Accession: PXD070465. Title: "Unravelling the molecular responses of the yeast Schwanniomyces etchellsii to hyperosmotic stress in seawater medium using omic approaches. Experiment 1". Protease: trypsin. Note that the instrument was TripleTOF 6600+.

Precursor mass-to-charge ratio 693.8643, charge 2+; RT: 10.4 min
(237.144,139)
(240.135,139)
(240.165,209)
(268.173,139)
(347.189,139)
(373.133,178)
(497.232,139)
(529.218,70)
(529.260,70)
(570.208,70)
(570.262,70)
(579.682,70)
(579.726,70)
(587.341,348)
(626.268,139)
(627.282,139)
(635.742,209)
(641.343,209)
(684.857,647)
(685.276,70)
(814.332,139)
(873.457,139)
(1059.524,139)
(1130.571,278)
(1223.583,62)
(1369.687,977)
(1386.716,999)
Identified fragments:
ion	m/z
y3	347.189
y9	873.457
y11	1059.524
y12	1130.571
b2-NH3	240.135
b5-NH3	497.232
b6-NH3	626.268
b13-NH3	1223.583
p-H2O^2	684.857
p	1386.716
Proposed peptide: QKADAEAAALAAEK
How sure: 0.90
Modified residues: none; Matched intensity: 47%; Bonds covered: 4 of 13; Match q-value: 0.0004